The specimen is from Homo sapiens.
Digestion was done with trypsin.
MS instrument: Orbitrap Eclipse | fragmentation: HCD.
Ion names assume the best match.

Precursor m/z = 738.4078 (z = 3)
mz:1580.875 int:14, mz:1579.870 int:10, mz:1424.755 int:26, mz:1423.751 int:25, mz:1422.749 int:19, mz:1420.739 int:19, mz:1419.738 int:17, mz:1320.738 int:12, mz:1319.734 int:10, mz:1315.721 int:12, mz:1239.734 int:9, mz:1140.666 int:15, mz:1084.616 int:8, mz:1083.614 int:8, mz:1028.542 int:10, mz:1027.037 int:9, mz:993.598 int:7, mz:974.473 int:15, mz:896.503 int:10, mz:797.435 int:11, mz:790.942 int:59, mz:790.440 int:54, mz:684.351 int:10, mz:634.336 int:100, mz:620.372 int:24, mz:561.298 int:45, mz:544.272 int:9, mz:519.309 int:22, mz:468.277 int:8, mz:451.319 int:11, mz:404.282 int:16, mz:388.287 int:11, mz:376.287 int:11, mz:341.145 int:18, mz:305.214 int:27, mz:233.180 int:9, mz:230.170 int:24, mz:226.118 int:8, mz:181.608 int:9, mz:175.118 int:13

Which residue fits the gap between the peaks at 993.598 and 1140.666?
The gap equals 147.068 and corresponds to phenylalanine (F), which has a residue mass of 147.068.

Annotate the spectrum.
- 634.336: b(3)
- 790.942: y(11)^2+i
- 790.440: y(11)^2
- 561.298: y(5)
- 305.214: cleaved tag
- 620.372: y(8)^2
- 519.309: b(2)
- 341.145: int(DPQ)
- 404.282: b(1)
- 974.473: b(6)
- 1140.666: y(7)
- 1580.875: y(11)+i
- 175.118: y(1)
- 376.287: a(1)
- 1579.870: y(11)
- 1239.734: y(8)
- 544.272: y(5)-NH3
- 226.118: int(PQ)
- 993.598: y(6)

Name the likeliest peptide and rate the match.
[TMTpro]-VDDPQDVFK[TMTpro]PTTSR (confident, 99%)

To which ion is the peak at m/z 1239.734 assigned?
The ion y(8) gives the peak at m/z 1239.734; it corresponds to the last 8 residues (VFKPTTSR), charge 1+.